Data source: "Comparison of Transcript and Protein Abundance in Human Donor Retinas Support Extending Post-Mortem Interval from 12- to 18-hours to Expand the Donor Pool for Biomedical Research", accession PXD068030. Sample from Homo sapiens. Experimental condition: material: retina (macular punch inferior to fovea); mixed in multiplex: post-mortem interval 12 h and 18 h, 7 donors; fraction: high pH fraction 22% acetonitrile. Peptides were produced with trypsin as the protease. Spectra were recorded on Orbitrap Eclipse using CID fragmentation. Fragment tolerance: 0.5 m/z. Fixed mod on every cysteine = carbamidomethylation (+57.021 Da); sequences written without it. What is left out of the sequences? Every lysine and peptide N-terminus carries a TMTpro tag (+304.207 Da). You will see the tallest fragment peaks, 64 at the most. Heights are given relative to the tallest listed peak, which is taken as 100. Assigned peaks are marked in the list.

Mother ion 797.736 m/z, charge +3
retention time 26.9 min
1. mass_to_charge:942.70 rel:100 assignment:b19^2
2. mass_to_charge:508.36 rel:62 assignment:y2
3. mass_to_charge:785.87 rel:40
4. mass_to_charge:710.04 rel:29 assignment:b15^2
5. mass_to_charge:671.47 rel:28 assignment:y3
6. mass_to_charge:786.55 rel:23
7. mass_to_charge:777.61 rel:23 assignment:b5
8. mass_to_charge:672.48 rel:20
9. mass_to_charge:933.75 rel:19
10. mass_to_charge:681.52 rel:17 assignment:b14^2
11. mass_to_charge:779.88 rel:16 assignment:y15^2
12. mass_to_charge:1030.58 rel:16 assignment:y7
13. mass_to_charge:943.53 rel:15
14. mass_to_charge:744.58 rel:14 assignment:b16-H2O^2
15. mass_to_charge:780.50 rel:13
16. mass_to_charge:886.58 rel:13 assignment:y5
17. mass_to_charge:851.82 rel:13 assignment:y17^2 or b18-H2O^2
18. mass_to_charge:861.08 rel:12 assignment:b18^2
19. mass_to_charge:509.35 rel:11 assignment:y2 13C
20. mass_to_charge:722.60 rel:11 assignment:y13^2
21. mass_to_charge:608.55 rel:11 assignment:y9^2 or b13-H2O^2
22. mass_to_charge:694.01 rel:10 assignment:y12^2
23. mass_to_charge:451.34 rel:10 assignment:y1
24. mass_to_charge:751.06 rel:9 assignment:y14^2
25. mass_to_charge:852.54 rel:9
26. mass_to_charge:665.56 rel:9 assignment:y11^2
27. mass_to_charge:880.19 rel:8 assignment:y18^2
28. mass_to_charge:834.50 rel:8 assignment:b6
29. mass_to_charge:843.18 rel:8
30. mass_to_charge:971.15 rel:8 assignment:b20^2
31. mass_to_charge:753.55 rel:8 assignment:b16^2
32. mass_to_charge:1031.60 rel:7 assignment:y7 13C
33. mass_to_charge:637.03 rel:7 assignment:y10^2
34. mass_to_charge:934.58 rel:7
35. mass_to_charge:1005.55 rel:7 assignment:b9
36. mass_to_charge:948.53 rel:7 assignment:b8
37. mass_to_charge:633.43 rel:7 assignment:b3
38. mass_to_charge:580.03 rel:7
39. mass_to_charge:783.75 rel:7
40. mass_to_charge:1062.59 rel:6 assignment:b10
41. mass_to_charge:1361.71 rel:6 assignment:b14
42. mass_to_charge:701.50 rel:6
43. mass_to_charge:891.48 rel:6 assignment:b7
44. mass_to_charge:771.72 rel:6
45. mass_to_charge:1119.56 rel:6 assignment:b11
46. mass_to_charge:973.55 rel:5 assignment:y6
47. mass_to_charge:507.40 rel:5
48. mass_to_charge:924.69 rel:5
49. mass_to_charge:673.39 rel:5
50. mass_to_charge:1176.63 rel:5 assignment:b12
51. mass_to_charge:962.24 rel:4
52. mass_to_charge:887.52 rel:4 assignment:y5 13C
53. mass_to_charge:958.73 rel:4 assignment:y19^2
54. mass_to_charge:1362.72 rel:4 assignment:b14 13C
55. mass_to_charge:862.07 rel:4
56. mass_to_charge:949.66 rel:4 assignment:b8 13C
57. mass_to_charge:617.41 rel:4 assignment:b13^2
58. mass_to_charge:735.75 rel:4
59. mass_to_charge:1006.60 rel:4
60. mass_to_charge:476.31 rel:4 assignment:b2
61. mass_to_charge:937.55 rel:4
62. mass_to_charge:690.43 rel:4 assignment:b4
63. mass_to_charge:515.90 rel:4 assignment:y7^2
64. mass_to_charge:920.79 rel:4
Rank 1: GNR[Deamidated]GSGGGGGGGGQGSTNYGK
Confidence: good
Molecular formula: C84[13C]14H157N29[15N]4O36
Share of listed intensity explained: 71%
Backbone bonds with an ion: 18 of 20
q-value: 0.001
From protein: Isoform 3 of Heterogeneous nuclear ribonucleoprotein A/B (HNRNPAB, Q99729-3)
Residues: 251-271
Measured neutral mass: 2390.186 Da
Order taken from the database: G1-N2, T17-N18